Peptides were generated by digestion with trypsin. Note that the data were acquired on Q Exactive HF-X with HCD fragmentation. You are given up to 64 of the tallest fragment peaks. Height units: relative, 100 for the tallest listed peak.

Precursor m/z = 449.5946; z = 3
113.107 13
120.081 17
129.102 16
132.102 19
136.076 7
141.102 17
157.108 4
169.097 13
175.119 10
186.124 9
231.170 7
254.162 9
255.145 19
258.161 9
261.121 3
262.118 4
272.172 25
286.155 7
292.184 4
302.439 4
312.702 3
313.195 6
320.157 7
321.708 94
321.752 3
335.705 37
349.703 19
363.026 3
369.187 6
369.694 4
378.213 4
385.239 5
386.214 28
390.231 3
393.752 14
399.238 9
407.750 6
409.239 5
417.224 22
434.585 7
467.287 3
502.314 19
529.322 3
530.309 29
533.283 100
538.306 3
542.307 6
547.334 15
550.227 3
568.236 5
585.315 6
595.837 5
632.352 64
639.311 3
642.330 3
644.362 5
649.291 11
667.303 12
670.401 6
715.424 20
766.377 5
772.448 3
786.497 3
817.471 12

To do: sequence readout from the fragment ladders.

The neutral mass calculated from the precursor m/z 449.5946 and charge 3+ is 1345.762 Da.

We read the y series from the C-terminus, starting from water plus a proton (19.018):
y1 175.119: +156.101 = R
y2 272.172: +97.053 = P
y3 386.214: +114.042 = N
y4 533.283: +147.069 = F
y5 632.352: +99.069 = V
y6 817.471: +185.119 = K(+57.02)
Mass difference, last y ion to MH+: 529.30 = an unassigned stretch

In the b series, reading runs from the N-terminus and begins at a proton (1.007):
b2 254.162: +253.155 = possibly P + R
b3 417.224: +163.062 = Y
b4 530.309: +113.085 = L/I
b5 715.424: +185.115 = K(+57.02)

These singly charged ions give only part of the sequence: [253.155]YLK[Carbamidomethyl]VFNPR. Read L as L or I.

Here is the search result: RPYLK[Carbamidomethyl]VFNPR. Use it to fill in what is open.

253.155: RP, 253.154 by calculation
The peptide's calculated mass is 1345.762 Da.

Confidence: fairly high
Fragment annotation: imm. F 120.081 | imm. Y 136.076 | y1-H2O+ 157.108 | y1+ 175.119 | b2+ 254.162 | y2-NH3+ 255.145 | PY internal 261.121 | FN internal 262.118 | y2+ 272.172 | b5-NH3++ 349.703 | y3-NH3+ 369.187 | y3+ 386.214 | b6-NH3++ 399.238 | b6++ 407.750 | y6++ 409.239 | b3+ 417.224 | a4+ 502.314 | b4+ 530.309 | y4+ 533.283 | b8++ 538.306 | y9++ 595.837 | y5+ 632.352 | b5+ 715.424 | y6+ 817.471